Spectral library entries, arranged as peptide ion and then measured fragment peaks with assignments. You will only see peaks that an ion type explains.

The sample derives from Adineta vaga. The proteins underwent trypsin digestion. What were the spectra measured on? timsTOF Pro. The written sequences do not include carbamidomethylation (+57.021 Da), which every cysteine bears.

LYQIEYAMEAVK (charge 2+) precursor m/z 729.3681
> (1181.585,0.542) y(10)
> (1164.572,0.501) y(10)-17
> (1053.531,1.000) y(9)
> (940.443,0.898) y(8)
> (811.403,0.721) y(7)
> (647.339,0.442) b(5)
> (582.293,0.283) y(10)-18^2
> (577.304,0.270) y(5)
> (518.300,0.238) b(4)
> (446.263,0.178) y(4)
> (405.214,0.567) b(3)
> (332.127,0.090) int(AME)
> (277.156,0.104) b(2)
> (249.161,0.305) a(2)
Conf.: confident